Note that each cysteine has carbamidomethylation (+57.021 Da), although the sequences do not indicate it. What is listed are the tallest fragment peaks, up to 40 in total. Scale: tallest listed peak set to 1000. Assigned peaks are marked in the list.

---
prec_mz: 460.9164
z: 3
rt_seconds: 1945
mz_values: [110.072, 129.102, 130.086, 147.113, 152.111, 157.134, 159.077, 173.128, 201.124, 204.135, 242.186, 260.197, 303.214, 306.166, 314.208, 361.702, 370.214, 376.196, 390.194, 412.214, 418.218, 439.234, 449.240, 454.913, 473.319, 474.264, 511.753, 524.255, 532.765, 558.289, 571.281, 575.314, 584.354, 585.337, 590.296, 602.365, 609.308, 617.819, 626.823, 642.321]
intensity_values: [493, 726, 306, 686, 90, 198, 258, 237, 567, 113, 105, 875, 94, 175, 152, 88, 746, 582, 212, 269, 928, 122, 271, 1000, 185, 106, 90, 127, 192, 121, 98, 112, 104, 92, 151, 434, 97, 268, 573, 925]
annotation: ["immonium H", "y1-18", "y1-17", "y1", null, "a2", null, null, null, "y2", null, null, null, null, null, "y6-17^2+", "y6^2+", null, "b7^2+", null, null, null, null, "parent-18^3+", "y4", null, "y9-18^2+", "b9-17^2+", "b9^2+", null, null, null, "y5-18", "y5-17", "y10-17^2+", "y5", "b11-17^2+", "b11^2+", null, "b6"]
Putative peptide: ALREGDHERLGK 99%
Elemental formula: C57H97N21O19; Precursor mass error: +0.3 ppm; Protein match: Protein disulfide-isomerase A5 (PDIA5, Q14554); Taxon: Homo sapiens; Measured neutral mass: 1379.727 Da; Residues whose order the peaks leave open: A1-D6

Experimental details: Source organism: Homo sapiens. Sample conditions: method: Q Exactive, LC-MS/MS. Digestion: trypsin. Fragmentation: HCD.